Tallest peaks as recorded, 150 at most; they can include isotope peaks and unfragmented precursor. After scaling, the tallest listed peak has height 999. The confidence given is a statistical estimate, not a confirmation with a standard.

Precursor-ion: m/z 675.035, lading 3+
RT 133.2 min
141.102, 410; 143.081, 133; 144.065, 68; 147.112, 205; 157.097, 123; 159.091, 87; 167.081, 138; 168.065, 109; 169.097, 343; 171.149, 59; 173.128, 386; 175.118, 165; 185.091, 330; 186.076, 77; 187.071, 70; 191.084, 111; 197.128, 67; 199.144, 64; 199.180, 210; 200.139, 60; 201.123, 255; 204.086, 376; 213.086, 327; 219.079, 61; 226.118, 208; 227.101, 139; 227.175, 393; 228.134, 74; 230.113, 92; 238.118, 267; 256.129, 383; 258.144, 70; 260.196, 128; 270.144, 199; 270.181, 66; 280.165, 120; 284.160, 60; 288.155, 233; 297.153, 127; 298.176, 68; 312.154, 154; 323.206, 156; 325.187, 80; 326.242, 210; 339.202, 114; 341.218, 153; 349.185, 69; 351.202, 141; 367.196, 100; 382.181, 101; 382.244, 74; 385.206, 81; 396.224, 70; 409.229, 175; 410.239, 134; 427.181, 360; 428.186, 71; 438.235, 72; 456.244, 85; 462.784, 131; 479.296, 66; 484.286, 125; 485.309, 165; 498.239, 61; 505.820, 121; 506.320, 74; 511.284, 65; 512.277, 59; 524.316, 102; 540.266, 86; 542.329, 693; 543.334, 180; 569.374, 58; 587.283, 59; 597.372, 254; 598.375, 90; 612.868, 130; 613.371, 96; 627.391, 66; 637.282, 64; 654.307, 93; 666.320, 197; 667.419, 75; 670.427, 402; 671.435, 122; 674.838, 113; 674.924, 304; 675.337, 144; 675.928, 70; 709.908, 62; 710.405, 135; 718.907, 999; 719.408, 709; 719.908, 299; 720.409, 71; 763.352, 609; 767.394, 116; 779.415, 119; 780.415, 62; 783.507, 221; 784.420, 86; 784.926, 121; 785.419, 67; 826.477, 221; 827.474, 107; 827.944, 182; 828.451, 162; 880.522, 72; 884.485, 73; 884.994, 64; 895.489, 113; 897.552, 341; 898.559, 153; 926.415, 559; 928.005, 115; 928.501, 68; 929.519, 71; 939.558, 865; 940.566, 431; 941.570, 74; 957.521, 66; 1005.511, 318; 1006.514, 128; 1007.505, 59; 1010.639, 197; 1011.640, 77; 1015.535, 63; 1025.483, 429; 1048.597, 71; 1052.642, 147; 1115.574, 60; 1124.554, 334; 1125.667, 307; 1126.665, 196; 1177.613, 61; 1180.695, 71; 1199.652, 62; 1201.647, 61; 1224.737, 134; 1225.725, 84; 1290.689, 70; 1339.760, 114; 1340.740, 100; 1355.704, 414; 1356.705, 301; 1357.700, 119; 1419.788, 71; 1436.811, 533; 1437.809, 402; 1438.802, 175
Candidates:
1) APSISMPDVDLNLKGPQIK (very high, 99%)
Elemental formula: C89H151N23O28S
Measured neutral mass: 2022.083 Da
Ions assigned: 718.907 is y13²⁺; 719.408 is y13²⁺ iso1; 542.329 is y5; 1436.811 is y13; 141.102 is a2; 1437.809 is y13 iso1; 670.427 is y6; 256.129 is b3; 427.181 is internal PDVD; 169.097 is b2; 897.552 is y8; 1125.667 is y10; 719.908 is y13²⁺ iso2; 238.118 is b3-H2O; 288.155 is internal SIS; 783.507 is y7; 147.112 is y1; 270.144 is internal SIS-H2O; 666.320 is b7-H2O; 1010.639 is y9; 1126.665 is y10 iso1; 827.944 is y15²⁺; 543.334 is y5 iso1; 1438.802 is y13 iso2; 485.309 is y4; 828.451 is y15²⁺ iso1; 312.154 is internal PDV; 341.218 is internal LNL; 898.559 is y8 iso1; 351.202 is b4-H2O; 1224.737 is y11; 612.868 is y11²⁺; 260.196 is y2; 671.435 is y6 iso1; 784.926 is y14²⁺ iso1; 505.820 is y9²⁺; 280.165 is internal PSI-H2O; 928.005 is y17²⁺; 339.202 is internal PQI; 1339.760 is y12; 613.371 is y11²⁺ iso1; 654.307 is internal PDVDLN; 540.266 is internal PDVDL; 784.420 is y14²⁺; 456.244 is b5; 385.206 is internal PSIS; 1011.640 is y9 iso1; 506.320 is y9²⁺ iso1; 228.134 is a3; 884.485 is y16²⁺; 880.522 is y8-NH3; 438.235 is b5-H2O; 428.186 is internal PDVD iso1; 1419.788 is y13-NH3; 720.409 is y13²⁺ iso3; 396.224 is internal GPQI; 928.501 is y17²⁺ iso1; 298.176 is internal PSI; 884.994 is y16²⁺ iso1; 709.908 is y13-H2O²⁺; 587.283 is b6

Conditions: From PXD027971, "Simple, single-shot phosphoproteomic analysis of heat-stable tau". The study's record names Macaca mulatta and Rattus norvegicus. Protease for the digest: trypsin. Acquisition was done on Q Exactive.